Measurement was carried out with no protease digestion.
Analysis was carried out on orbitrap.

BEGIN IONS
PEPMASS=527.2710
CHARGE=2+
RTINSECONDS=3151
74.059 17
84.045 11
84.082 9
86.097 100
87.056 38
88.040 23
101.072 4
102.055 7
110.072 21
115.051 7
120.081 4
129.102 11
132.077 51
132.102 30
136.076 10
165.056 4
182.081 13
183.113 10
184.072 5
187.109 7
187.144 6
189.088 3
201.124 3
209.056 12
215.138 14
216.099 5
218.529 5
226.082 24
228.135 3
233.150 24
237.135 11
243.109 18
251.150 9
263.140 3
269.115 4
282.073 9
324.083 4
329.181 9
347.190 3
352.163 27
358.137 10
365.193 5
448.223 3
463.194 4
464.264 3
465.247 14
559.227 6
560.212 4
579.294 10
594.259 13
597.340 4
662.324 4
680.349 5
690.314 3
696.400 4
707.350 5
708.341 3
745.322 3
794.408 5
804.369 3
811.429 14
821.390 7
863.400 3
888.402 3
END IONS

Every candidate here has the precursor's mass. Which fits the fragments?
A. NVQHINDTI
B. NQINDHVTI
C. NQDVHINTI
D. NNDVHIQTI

(C)
The b and y ion matches total 3 for A, 5 for B, 11 for C and 3 for D.

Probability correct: 99%
Peak assignments:
mz,ion
74.06,imm T
84.05,imm Q-NH3
86.10,imm L/I
87.06,a1
88.04,imm D
101.07,imm Q
110.07,imm H
132.10,y1
215.14,y2-H2O
216.10,NT internal
226.08,b2-NH3
228.14,IN internal
233.15,y2
237.14,VH internal
243.11,b2
251.15,HI internal
329.18,y3-H2O
347.19,y3
352.16,DVH internal
358.14,b3
365.19,HIN internal
464.26,VHIN internal
465.25,DVHI internal
594.26,b5
597.34,y5
690.31,b6-NH3
696.40,y6
707.35,b6
794.41,y7-NH3
804.37,b7-NH3
811.43,y7
821.39,b7